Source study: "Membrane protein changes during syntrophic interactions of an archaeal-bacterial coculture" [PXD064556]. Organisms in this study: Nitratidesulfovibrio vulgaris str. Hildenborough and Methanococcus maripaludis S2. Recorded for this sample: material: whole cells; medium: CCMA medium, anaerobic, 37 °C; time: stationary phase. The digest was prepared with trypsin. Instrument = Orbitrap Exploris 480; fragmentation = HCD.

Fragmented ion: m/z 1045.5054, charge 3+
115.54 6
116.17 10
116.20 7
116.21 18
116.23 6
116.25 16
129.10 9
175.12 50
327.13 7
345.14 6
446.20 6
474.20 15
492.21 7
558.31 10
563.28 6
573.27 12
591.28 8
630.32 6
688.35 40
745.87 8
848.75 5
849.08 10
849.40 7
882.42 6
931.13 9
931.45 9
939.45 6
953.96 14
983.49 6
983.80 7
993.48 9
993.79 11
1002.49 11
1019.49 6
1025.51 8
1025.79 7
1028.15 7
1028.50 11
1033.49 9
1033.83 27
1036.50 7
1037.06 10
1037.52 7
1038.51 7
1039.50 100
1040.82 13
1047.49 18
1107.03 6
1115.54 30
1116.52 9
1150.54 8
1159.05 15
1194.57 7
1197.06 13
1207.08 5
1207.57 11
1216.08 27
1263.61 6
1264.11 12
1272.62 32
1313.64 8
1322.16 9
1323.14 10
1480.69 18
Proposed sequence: EGGTFVLNSHWTSVEDMERELPASMRR [0.90]
Mods: none; Calculated mass: 3133.4710 Da; Precursor mass error: +7.5 ppm; Matched intensity: 58%; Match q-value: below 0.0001; From protein: Pyruvate:ferredoxin oxidoreductase (poR, Q726T1); Residues: 505-531; Protein's organism: Nitratidesulfovibrio vulgaris; Measured neutral mass: 3133.494 Da
Matched peaks:
115.54 6 unknown
116.17 10 unknown
116.20 7 unknown
116.21 18 unknown
116.23 6 unknown
116.25 16 unknown
129.10 9 unknown
175.12 50 y1+
327.13 7 b4-H2O+
345.14 6 b4+
446.20 6 unknown
474.20 15 b5-H2O+
492.21 7 b5+
558.31 10 y9++
563.28 6 a6+
573.27 12 b6-H2O+
591.28 8 b6+
630.32 6 unknown
688.35 40 y11++
745.87 8 y12++
848.75 5 unknown
849.08 10 unknown
849.40 7 unknown
882.42 6 unknown
931.13 9 unknown
931.45 9 unknown
939.45 6 unknown
953.96 14 y16++
983.49 6 unknown
983.80 7 unknown
993.48 9 unknown
993.79 11 unknown
1002.49 11 y26+++
1019.49 6 unknown
1025.51 8 unknown
1025.79 7 unknown
1028.15 7 unknown
1028.50 11 unknown
1033.49 9 unknown
1033.83 27 unknown
1036.50 7 unknown
1037.06 10 unknown
1037.52 7 unknown
1038.51 7 unknown
1039.50 100 parent-H2O+++
1040.82 13 unknown
1047.49 18 unknown
1107.03 6 y18-NH3++
1115.54 30 y18++
1116.52 9 unknown
1150.54 8 y19-NH3++
1159.05 15 y19++
1194.57 7 unknown
1197.06 13 unknown
1207.08 5 y20-H2O++
1207.57 11 y20-NH3++
1216.08 27 y20++
1263.61 6 y21-H2O++
1264.11 12 y21-NH3++
1272.62 32 y21++
1313.64 8 y22-NH3++
1322.16 9 y22++
1323.14 10 unknown
1480.69 18 b26++